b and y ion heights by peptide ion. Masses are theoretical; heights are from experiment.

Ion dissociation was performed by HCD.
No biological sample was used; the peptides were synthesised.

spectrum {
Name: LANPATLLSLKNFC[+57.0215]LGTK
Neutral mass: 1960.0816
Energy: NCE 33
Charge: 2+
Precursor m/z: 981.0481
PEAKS
147.1128 [24] [y1]  185.1284 [40] [b2]
248.1605 [17] [y2]  299.1714 [56] [b3]
305.1819 [42] [y3]  396.2242 [9] [b4]
418.2660 [26] [y4]  467.2613 [7] [b5]
568.3090 [22] [b6]  578.2966 [43] [y5]
681.3930 [21] [b7]  725.3651 [30] [y6]
794.4771 [6] [b8]  831.9660 [100] [y15++]
839.4080 [48] [y7]  888.9875 [27] [y16++]
967.5030 [58] [y8]  1080.5870 [27] [y9]
1167.6190 [91] [y10]  1280.7031 [77] [y11]
1393.7872 [31] [y12]  1494.8348 [22] [y13]
1662.9247 [7] [y15]
}

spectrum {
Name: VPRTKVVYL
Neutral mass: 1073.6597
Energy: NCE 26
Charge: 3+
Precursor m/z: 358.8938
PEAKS
132.1019 [42] [y1]  197.1284 [1] [b2]
291.6897 [3] [b5++]  295.1652 [26] [y2]
341.2239 [17] [b6++]  353.2296 [1] [b3]
390.7581 [14] [b7++]  394.2336 [1] [y3]
439.7766 [1] [y7++]  454.2773 [1] [b4]
472.2898 [16] [b8++]  488.3029 [100] [y8++]
582.3722 [19] [b5]  621.3970 [1] [y5]
681.4406 [42] [b6]  722.4447 [1] [y6]
780.5090 [6] [b7]
}

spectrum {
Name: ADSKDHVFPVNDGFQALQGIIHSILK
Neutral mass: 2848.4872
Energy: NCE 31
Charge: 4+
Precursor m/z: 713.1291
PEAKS
147.1128 [20] [y1]  187.0713 [30] [b2]
187.1441 [9] [y3++]  260.1969 [20] [y2]
327.6457 [21] [b6++]  355.7316 [7] [y6++]
373.2809 [5] [y3]  377.1799 [55] [b7++]
404.1999 [4] [b11+++]  440.7844 [10] [y8++]
450.7141 [56] [b8++]  460.3130 [24] [y4]
499.2405 [34] [b9++]  504.8137 [11] [y9++]
548.7747 [27] [b10++]  553.2584 [14] [b15+++]
561.3557 [22] [y10++]  576.9374 [6] [b16+++]
596.8743 [15] [y11++]  597.3719 [38] [y5]
605.7962 [14] [b11++]  650.6984 [86] [y18+++]
654.2842 [49] [b6]  660.9036 [14] [y12++]
663.3097 [14] [b12++]  691.8204 [46] [b13++]
699.7213 [24] [y19+++]  734.4377 [14] [y13++]
753.3526 [52] [b7]  762.9485 [30] [y14++]
765.3546 [21] [b14++]  820.4620 [48] [y15++]
829.3839 [46] [b15++]  864.9025 [47] [b16++]
877.4834 [58] [y16++]  880.5615 [78] [y8]
888.4816 [12] [y24+++]  900.4210 [84] [b8]
921.4445 [14] [b17++]  927.0176 [21] [y17++]
975.5440 [100] [y18++]  1008.6201 [52] [y9]
1013.9845 [9] [b19++]  1049.0782 [20] [y19++]
1096.5422 [8] [b10]  1121.7041 [19] [y10]
1192.7412 [15] [y11]
}

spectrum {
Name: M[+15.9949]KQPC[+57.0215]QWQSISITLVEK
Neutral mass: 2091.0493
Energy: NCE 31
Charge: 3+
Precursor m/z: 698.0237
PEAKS
147.1128 [37] [y1]  276.1376 [38] [b2]
276.1554 [12] [y2]  331.1435 [7] [b5++]
375.2238 [33] [y3]  395.1727 [6] [b6++]
404.1962 [63] [b3]  488.2124 [17] [b7++]
488.3079 [26] [y4]  552.2417 [11] [b8++]
559.3268 [4] [y10++]  589.3555 [53] [y5]
595.7577 [13] [b9++]  661.2796 [18] [b5]
702.4396 [29] [y6]  752.3578 [6] [b12++]
789.3382 [28] [b6]  789.4716 [99] [y7]
844.9374 [6] [y14++]  902.5557 [31] [y8]
975.4175 [16] [b7]  989.5878 [100] [y9]
1117.6464 [21] [y10]  1303.7256 [8] [y11]
}

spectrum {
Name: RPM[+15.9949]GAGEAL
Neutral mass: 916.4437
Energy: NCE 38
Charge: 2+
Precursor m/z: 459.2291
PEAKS
132.1019 [82] [y1]  203.1390 [31] [y2]
229.6126 [1] [b4++]  254.1611 [8] [b2]
265.1312 [2] [b5++]  293.6419 [2] [b6++]
401.1966 [2] [b3]  458.2180 [8] [b4]
529.2551 [13] [b5]  586.2766 [32] [b6]
715.3192 [100] [b7]  786.3563 [19] [b8]
}

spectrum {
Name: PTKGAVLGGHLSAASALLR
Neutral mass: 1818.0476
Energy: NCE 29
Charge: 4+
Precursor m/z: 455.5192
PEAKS
175.1190 [18] [y1]  199.1077 [7] [b2]
201.1472 [6] [y3++]  228.1343 [20] [b5++]
236.6657 [3] [y4++]  277.6685 [5] [b6++]
288.2030 [36] [y2]  327.2027 [6] [b3]
373.5487 [15] [b12+++]  391.2320 [12] [b9++]
397.2278 [8] [b13+++]  401.2871 [56] [y3]
422.5823 [25] [y13+++]  451.2769 [17] [y9++]
455.2613 [100] [b5]  455.6051 [12] [y14+++]
459.7614 [24] [b10++]  472.3242 [36] [y4]
511.2912 [4] [b17+++]  519.8063 [6] [y10++]
554.3297 [19] [b6]  559.3562 [44] [y5]
559.8195 [11] [b12++]  576.8278 [33] [y12++]
595.3380 [23] [b13++]  630.3933 [13] [y6]
630.8566 [18] [b14++]  633.3699 [37] [y13++]
674.3726 [12] [b15++]  701.4304 [13] [y7]
788.4625 [22] [y8]
}

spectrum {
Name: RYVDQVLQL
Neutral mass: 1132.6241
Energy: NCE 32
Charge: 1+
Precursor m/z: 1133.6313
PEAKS
260.1605 [1] [y2]  320.1717 [2] [b2]
373.2445 [1] [y3]  419.2401 [5] [b3]
534.2671 [100] [b4]  600.3715 [1] [y5]
662.3256 [5] [b5]  761.3940 [3] [b6]
874.4781 [7] [b7]  1002.5367 [9] [b8]
}

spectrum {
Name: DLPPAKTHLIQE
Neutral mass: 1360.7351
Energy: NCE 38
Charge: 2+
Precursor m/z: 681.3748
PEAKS
148.0604 [93] [y1]  229.1183 [70] [b2]
276.1190 [100] [y2]  326.1711 [13] [b3]
389.2031 [13] [y3]  430.7349 [8] [b8++]
518.7929 [25] [y9++]  567.3193 [42] [y10++]
639.3461 [24] [y5]  740.3937 [17] [y6]
860.4625 [10] [b8]  868.4887 [11] [y7]
939.5258 [16] [y8]  973.5466 [6] [b9]
1036.5786 [71] [y9]  1133.6313 [28] [y10]
}

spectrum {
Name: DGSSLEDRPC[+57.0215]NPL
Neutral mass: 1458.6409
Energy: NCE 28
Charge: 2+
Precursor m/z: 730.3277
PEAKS
173.0557 [7] [b2]  229.1547 [100] [y2]
260.0877 [7] [b3]  343.1976 [7] [y3]
347.1198 [4] [b4]  460.2038 [3] [b5]
559.2325 [2] [b10++]  589.2464 [2] [b6]
600.2810 [6] [y5]  664.7804 [3] [b12++]
756.3821 [9] [y6]  860.3745 [16] [b8]
871.4091 [24] [y7]  1000.4517 [41] [y8]
1113.5358 [16] [y9]  1117.4579 [8] [b10]
1200.5677 [12] [y10]  1231.5007 [45] [b11]
}

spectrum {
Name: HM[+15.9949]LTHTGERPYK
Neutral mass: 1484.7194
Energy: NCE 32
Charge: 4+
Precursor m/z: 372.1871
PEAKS
143.0544 [1] [b2++]  147.1128 [54] [y1]
204.1181 [6] [y3++]  282.1686 [9] [y4++]
284.1521 [2] [y7+++]  285.1016 [49] [b2]
310.1761 [19] [y2]  318.6497 [11] [b5++]
329.8384 [44] [y8+++]  346.6899 [5] [y5++]
360.5066 [6] [b9+++]  363.5210 [13] [y9+++]
369.1736 [6] [b6++]  375.2007 [61] [y6++]
392.8575 [6] [b10+++]  398.1856 [35] [b3]
401.2156 [6] [y10+++]  407.2289 [33] [y3]
425.7245 [100] [y7++]  447.2119 [7] [b11+++]
494.2540 [38] [y8++]  499.2333 [23] [b4]
544.7778 [22] [y9++]  563.3300 [22] [y4]
601.3198 [2] [y10++]  636.2922 [2] [b5]
692.3726 [19] [y5]  749.3940 [74] [y6]
850.4418 [45] [y7]
}

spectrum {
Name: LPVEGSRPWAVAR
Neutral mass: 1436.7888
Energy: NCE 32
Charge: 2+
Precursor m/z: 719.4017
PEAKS
175.1190 [100] [y1]  211.1441 [39] [b2]
246.1561 [11] [y2]  310.2125 [11] [b3]
345.2245 [7] [y3]  416.2616 [6] [y4]
439.2551 [12] [b4]  471.7670 [3] [y8++]
496.2766 [4] [b5]  500.2778 [92] [y9++]
547.2931 [7] [b10++]  564.7991 [8] [y10++]
596.8273 [8] [b11++]  602.3409 [2] [y5]
614.3333 [6] [y11++]  632.3458 [5] [b12++]
662.8597 [43] [y12++]  699.3937 [82] [y6]
739.4097 [23] [b7]  942.5268 [3] [y8]
999.5483 [4] [y9]  1022.5418 [4] [b9]
1093.5789 [11] [b10]  1128.5908 [3] [y10]
1192.6473 [12] [b11]  1263.6844 [32] [b12]
}

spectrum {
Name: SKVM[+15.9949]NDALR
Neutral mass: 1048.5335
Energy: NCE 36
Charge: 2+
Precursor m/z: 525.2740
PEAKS
175.1190 [75] [y1]  216.1343 [100] [b2]
288.2030 [9] [y2]  315.2027 [38] [b3]
359.2401 [58] [y3]  474.2671 [9] [y4]
481.7580 [19] [y8++]  588.3100 [63] [y5]
735.3454 [63] [y6]  834.4138 [71] [y7]
}

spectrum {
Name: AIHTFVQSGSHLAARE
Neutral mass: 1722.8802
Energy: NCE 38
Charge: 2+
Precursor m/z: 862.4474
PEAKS
185.1284 [4] [b2]  322.1874 [100] [b3]
375.1987 [12] [y3]  423.2350 [43] [b4]
446.2358 [21] [y4]  559.3198 [13] [y5]
570.3035 [11] [b5]  669.3719 [5] [b6]
696.3787 [15] [y6]  770.3868 [13] [y14++]
783.4108 [10] [y7]  840.4323 [33] [y8]
927.4643 [62] [y9]  1055.5228 [79] [y10]
1154.5913 [77] [y11]  1301.6597 [78] [y12]
1402.7074 [65] [y13]  1539.7662 [9] [y14]
}

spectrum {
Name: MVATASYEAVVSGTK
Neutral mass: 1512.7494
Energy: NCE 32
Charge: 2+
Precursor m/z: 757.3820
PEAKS
147.1128 [9] [y1]  231.1162 [100] [b2]
248.1605 [3] [y2]  302.1533 [41] [b3]
305.1819 [12] [y3]  392.2140 [51] [y4]
403.2010 [13] [b4]  474.2381 [5] [b5]
477.2505 [1] [y9++]  491.2824 [44] [y5]
561.2701 [3] [b6]  590.3508 [20] [y6]
661.3879 [33] [y7]  790.4305 [36] [y8]
924.4131 [2] [b9]  953.4938 [38] [y9]
1040.5259 [81] [y10]  1111.5630 [52] [y11]
1212.6107 [40] [y12]  1283.6478 [62] [y13]
1382.7162 [3] [y14]
}